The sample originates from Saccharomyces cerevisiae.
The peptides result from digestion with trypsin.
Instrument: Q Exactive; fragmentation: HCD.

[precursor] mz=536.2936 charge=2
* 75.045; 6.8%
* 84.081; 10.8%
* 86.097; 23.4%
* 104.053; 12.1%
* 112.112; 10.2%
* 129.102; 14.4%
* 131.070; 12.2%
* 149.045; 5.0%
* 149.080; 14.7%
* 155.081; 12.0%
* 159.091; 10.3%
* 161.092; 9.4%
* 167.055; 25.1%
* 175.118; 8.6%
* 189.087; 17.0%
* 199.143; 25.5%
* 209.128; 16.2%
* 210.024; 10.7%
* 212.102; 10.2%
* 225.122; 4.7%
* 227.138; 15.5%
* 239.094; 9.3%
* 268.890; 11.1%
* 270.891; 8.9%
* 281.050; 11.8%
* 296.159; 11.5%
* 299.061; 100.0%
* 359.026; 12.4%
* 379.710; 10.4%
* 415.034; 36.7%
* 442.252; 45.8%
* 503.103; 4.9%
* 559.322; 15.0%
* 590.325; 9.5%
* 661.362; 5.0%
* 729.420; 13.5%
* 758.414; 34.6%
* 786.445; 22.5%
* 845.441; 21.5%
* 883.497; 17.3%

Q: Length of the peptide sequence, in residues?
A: Residue count: 11.

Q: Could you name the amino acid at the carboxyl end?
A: Arginine, i.e. R.

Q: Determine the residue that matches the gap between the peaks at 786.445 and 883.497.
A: The spacing comes out at 97.052. That corresponds to proline (P), residue mass 97.053.

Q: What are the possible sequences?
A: TSPGGLSISPR
Reliability: 99%

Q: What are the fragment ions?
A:
175.118  y1
559.322  y5
729.420  y7
786.445  y8
883.497  y9
442.252  y9^2
189.087  b2
161.092  a2
212.102  PGG internal
86.097  immonium L/I